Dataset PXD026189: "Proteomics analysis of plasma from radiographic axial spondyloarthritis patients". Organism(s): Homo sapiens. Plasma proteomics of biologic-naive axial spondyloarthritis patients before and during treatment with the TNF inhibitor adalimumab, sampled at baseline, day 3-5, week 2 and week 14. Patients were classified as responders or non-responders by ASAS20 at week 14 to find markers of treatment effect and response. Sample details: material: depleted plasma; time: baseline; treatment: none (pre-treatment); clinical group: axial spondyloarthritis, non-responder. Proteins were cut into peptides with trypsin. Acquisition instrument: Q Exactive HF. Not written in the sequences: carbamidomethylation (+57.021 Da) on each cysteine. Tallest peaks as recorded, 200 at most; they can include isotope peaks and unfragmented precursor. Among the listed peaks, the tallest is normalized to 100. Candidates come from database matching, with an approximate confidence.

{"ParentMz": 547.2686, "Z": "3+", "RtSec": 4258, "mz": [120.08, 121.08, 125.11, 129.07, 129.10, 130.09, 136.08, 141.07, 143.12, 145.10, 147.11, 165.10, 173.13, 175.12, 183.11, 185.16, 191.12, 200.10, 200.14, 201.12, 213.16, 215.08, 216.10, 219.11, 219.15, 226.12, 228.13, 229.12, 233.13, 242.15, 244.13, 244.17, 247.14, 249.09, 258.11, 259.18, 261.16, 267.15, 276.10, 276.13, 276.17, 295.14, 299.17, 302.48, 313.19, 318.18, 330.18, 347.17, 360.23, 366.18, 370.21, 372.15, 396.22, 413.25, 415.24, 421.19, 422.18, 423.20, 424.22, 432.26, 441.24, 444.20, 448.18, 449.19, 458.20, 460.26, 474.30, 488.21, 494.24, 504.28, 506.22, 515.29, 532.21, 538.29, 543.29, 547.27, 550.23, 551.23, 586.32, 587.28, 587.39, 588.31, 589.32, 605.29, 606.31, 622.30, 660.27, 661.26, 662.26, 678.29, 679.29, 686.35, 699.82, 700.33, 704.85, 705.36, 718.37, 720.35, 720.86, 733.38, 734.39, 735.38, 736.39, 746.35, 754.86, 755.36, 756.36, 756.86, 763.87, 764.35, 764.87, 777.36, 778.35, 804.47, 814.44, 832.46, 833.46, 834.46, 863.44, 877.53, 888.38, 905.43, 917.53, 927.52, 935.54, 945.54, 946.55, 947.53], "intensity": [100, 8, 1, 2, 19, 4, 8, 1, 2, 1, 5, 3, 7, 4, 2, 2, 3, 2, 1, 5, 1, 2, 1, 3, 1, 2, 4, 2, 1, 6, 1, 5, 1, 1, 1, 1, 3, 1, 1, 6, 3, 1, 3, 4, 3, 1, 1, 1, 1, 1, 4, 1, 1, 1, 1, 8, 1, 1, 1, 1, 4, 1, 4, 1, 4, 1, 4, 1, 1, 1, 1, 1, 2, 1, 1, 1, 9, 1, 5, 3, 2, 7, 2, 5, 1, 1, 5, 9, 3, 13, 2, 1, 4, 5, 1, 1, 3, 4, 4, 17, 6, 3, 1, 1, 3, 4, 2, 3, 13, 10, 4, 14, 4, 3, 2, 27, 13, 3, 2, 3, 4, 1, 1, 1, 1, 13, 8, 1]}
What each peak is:
* 120.08 = imm(F)
* 129.10 = y(1)-H2O
* 777.36 = y(6)
* 678.29 = y(5)
* 550.23 = y(4)
* 661.26 = y(5)-NH3
* 421.19 = y(3)
* 121.08 = imm(F) 13C
* 588.31 = b(6)
* 242.15 = b(3)
* 276.13 = internal-FQ
* 147.11 = y(1)
* 660.27 = y(5)-H2O
* 778.35 = y(6) 13C
* 441.24 = b(5)
* 888.38 = y(7)-NH3
* 370.21 = b(4)
* 228.13 = internal-QV
* 130.09 = y(1)-NH3
* 261.16 = y(2)
* 299.17 = internal-GLQ
* 735.38 = b(7)
* 191.12 = internal-AF-CO
* 219.11 = internal-AF
* 313.19 = internal-LQA
* 129.07 = b(2)
* 679.29 = y(5) 13C
* 532.21 = y(4)-H2O
* 589.32 = b(6) 13C
* 200.10 = internal-QA
* 863.44 = b(8)
* 460.26 = internal-LQAF
* 494.24 = internal-QAFF
* 423.20 = internal-FFQ
* 295.14 = internal-FF
* 258.11 = internal-QE
* 366.18 = internal-AFF
* 551.23 = y(4) 13C
* 444.20 = y(7)-H2O++
* 413.25 = a(5)
* 200.14 = internal-QV-CO
* 424.22 = b(5)-NH3
* 267.15 = internal-FF-CO
* 244.13 = y(2)-NH3
* 347.17 = internal-QAF
Peptide candidates:
- AGLQAFFQVQECNK [almost certain]
Modifications: only the fixed ones
Calculated mass: 1638.7824 Da
Precursor mass error: +0.9 ppm
Matched intensity: 50%
Cleavages seen: 12 of 13
Protein match: Ceruloplasmin (CP, P00450)
Protein positions: 346-359
Measured neutral mass: 1638.784 Da